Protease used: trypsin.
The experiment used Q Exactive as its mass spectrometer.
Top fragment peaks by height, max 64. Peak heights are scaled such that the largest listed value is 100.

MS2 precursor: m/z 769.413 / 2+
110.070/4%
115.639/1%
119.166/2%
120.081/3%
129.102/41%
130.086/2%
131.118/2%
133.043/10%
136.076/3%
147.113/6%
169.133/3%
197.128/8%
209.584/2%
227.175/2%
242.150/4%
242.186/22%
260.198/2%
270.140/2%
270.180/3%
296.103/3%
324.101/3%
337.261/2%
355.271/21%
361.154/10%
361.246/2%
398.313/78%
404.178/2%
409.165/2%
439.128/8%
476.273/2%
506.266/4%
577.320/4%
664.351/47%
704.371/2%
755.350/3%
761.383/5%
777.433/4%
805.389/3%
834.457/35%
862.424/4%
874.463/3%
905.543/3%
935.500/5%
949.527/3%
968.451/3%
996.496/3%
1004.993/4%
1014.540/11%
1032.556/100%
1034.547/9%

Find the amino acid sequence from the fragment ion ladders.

The precursor at m/z 769.413 with charge 2+ has a neutral mass of 1536.811 Da.

From a start of water plus a proton (19.018), the y ions read from the C-terminal end:
y1 147.113: +128.095 = K
y2 260.198: +113.085 = L/I
y3 361.246: +101.048 = T
y4 476.273: +115.027 = D
y5 577.320: +101.047 = T
y6 664.351: +87.031 = S
y7 777.433: +113.082 = L/I
y8 834.457: +57.024 = G
y9 935.500: +101.043 = T
y10 1032.556: +97.056 = P
Step from the last y ion to MH+: 505.26 = a stretch that the mass alone does not identify

Stepping through the b ions from the N-terminus, beginning from a proton (1.007):
b2 242.186: +241.179 = a gap, perhaps K + L/I
b3 355.271: +113.085 = L/I
b4 506.266: +150.995 = C(+47.98)
b6 704.371: +198.105 = a gap, perhaps P + T
b7 761.383: +57.012 = G
b8 874.463: +113.080 = L/I

These steps get as far as {241.179}LC(+47.98)PTGLSTDTLK, leaving the gaps open. Each L may be isoleucine.

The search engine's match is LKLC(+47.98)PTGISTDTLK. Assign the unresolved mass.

Gap 241.179 -> LK (241.179)
Calculated mass 1536.807 Da; observed 1536.811 Da.

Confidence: 90%
Fragment ions: 129.102 -> y1-18; 130.086 -> y1-17; 147.113 -> y1; 242.186 -> b2; 260.198 -> y2; 337.261 -> b3-18; 355.271 -> b3; 361.246 -> y3; 476.273 -> y4; 506.266 -> b4; 577.320 -> y5; 664.351 -> y6; 704.371 -> b6; 761.383 -> b7; 777.433 -> y7; 834.457 -> y8; 874.463 -> b8; 935.500 -> y9; 1014.540 -> y10-18; 1032.556 -> y10